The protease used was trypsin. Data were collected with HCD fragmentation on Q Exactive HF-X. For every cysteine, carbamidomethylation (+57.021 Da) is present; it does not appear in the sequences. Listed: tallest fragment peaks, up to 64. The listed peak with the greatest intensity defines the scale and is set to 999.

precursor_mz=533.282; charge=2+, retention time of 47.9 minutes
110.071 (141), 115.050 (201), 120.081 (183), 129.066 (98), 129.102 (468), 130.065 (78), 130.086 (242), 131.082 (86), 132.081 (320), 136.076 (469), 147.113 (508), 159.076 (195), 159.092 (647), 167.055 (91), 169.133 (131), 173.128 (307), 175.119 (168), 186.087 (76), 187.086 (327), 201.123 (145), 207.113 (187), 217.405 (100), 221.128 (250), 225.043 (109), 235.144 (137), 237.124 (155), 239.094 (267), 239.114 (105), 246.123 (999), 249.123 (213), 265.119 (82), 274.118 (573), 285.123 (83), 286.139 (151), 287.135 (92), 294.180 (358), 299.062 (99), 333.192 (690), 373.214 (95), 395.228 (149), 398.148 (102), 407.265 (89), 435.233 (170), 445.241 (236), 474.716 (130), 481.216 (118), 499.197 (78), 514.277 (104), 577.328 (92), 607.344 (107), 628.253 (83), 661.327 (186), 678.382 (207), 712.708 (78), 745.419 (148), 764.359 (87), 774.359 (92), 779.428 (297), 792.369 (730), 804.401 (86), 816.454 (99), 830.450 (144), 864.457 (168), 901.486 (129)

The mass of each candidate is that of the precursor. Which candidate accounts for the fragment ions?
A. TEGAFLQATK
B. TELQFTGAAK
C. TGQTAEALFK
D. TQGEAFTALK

TGQTAEALFK, listed as C.

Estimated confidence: 0.99
What each peak is: 147.113 [y1] | 294.180 [y2] | 407.265 [y3] | 607.344 [y5] | 678.382 [y6] | 779.428 [y7] | 159.076 [b2] | 287.135 [b3] | 129.102 [y1-H2O] | 130.086 [y1-NH3] | 445.241 [y8-H2O 2+] | 131.082 [a2] | 120.081 [imm. F]